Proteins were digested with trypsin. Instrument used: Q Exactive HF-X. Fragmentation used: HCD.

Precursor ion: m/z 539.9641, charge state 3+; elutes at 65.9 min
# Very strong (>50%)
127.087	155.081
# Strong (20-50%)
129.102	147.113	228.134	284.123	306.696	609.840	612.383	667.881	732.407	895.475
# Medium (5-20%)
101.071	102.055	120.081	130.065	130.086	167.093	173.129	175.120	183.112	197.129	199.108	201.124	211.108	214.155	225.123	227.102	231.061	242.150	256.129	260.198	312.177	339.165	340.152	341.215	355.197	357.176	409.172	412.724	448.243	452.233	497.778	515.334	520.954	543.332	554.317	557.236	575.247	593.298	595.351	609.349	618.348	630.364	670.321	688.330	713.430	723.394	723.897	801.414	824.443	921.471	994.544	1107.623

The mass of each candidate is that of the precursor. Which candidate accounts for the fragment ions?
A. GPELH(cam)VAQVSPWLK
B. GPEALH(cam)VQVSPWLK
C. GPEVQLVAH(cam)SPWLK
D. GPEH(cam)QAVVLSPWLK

Answer: C
Series b and y, matched ions: 8 for A, 8 for B, 18 for C and 8 for D.

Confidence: 0.90
Peaks accounted for: 127.087 a2, 155.081 b2, 284.123 b3, 147.113 y1, 609.840 y10-NH3++, 732.407 y12++, 895.475 y7, 667.881 y11++, 129.102 y1-H2O, 228.134 internal-VQ, 130.086 y1-NH3, 630.364 y5, 260.198 y2, 994.544 y8, 554.317 y9++, 824.443 y6, 520.954 y13+++, 543.332 y4, 339.165 internal-EVQ-H2O, 618.348 y10++, 227.102 internal-PE, 723.897 y12-NH3++, 1107.623 y9, 448.243 y7++, 723.394 b7, 609.349 y10-H2O++, 357.176 internal-EVQ, 412.724 y6++, 497.778 y8++, 242.150 internal-QL, 256.129 a3, 101.071 immonium Q, 199.108 internal-PE-CO, 214.155 internal-QL-CO, 102.055 immonium E